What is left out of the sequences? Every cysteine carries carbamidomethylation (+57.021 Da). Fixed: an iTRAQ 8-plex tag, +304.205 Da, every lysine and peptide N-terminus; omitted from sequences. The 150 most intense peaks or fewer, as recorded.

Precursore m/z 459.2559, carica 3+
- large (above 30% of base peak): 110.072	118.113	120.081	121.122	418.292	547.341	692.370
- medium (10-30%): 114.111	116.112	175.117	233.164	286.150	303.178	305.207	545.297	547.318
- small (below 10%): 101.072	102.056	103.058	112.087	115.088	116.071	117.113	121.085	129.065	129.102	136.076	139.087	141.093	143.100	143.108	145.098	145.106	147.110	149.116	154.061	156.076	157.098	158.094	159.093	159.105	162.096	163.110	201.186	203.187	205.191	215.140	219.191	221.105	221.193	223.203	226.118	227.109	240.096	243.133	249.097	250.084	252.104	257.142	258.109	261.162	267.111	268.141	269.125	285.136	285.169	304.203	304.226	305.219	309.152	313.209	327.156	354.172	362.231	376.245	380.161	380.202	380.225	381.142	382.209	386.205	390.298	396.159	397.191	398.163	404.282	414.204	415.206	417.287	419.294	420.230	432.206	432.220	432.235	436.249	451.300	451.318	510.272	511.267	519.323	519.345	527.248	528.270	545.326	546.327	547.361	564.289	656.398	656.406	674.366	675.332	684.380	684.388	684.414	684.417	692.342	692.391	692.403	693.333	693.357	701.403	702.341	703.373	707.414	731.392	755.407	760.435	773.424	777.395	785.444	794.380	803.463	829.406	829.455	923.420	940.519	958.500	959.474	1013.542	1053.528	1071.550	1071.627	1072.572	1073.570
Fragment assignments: y1+ +R at 175.117, y2+ +Q at 303.178, y3+ +E at 432.220, y4+ +L at 545.297, y5+ +F at 692.370, b1+ +L at 418.292, b2+ +E at 547.341, b3+ +H at 684.388, y1-NH3+ at 158.094, y2-NH3+ at 286.150, y3-H2O+ at 414.204, y4-NH3+ at 528.270, y5-H2O+ at 674.366, y5-NH3+ at 675.332, a1+ at 390.298, a2+ at 519.345, a3+ at 656.406, internal-LE-CO at 215.140, internal-EQ-H2O at 240.096, internal-LE at 243.133, internal-EQ at 258.109, imm Q at 101.072, imm H at 110.072, imm R-NH3 at 112.087, tag reporter at 114.111, tag reporter at 116.112, tag reporter at 117.113, tag reporter at 118.113, tag reporter at 121.122, b1+ isotope at 419.294
Rank 1: LEHFLEQR 99%
Mods: only the fixed ones
Monoisotopic mass: 1374.7563 Da
Mass error: -7.5 ppm
Explained intensity: 51%
Backbone bonds with an ion: 7 of 7
Protein match: Receptor expression-enhancing protein 6 (A0ABI8A508)
Protein's organism: Felis catus
Observed mass: 1374.746 Da
Order not shown by the fragments: none

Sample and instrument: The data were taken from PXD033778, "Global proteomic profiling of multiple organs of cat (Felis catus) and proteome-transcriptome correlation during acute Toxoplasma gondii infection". Sample organism: Felis catus. Experimental condition: time: 7 days post-infection. The digestion used trypsin. The instrument used was TripleTOF 5600.